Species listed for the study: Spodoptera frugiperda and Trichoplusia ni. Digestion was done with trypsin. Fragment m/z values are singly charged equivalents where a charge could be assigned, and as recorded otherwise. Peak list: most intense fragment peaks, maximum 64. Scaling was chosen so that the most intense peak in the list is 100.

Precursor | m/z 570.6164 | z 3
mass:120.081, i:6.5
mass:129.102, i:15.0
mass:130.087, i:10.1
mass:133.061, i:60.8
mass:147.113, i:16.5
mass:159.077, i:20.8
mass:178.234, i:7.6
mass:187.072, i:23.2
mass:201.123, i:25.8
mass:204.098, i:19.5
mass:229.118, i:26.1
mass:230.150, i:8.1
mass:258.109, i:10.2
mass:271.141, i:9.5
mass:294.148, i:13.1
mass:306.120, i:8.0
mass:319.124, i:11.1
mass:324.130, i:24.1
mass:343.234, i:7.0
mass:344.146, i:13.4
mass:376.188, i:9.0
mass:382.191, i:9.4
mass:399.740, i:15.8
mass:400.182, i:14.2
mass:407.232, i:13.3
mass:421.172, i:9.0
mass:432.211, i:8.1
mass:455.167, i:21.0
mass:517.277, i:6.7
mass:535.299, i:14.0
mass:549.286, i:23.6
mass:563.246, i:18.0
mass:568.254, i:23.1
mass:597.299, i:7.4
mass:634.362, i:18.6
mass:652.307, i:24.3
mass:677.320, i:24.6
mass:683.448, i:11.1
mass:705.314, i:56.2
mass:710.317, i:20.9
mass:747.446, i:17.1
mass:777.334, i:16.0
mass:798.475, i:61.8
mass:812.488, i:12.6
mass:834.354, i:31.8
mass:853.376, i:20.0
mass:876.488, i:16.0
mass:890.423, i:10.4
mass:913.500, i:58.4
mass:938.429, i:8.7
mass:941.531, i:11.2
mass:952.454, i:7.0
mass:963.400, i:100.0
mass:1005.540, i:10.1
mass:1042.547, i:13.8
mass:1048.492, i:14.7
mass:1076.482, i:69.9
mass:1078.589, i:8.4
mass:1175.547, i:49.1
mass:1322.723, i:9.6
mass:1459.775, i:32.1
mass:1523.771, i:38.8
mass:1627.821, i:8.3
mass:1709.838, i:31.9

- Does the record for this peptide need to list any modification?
  Yes (oxidation on M13).

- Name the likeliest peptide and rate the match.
  DAHMIHEELVQLM[Oxidation]K
Confidence in the match: firm

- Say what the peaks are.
  y1 = 147.113, y2 = 294.148, y3 = 407.232, y4 = 535.299, y5 = 634.362, y6 = 747.446, y7 = 876.488, y8 = 1005.540, y12 = 1523.771, b2 = 187.072, b3 = 324.130, b4 = 455.167, b5 = 568.254, b6 = 705.314, b7 = 834.354, b8 = 963.400, b9 = 1076.482, b10 = 1175.547, b11^2+ = 652.307, y1-H2O = 129.102, y1-NH3 = 130.087, y2-CH4SO = 230.150, y3-CH4SO = 343.234, y4-H2O = 517.277, y6-CH4SO = 683.448, y7-CH4SO = 812.488, y8-CH4SO = 941.531, y9-CH4SO = 1078.589, y11-CH4SO = 1322.723, y12-CH4SO = 1459.775, b3-H2O = 306.120, a2 = 159.077, a6 = 677.320, a9 = 1048.492, p-CH4SO^3+ = 549.286, p = 1709.838, internal HMI = 382.191

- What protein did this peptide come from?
  SFRICE_001936 (SFRICE_001936, A0A2H1WIL2, Spodoptera frugiperda), residues 156 to 169; the same sequence is also encoded elsewhere (other genes: 2).

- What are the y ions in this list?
  y1, y2, y3, y4, y5, y6, y7, y8 and y12.

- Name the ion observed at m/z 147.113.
  For m/z 147.113, the assignment is y1: the last residue (K), charge 1+.

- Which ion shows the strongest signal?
  You are looking at b8 at m/z 963.400, which corresponds to the first 8 residues (DAHMIHEE), charge 1+.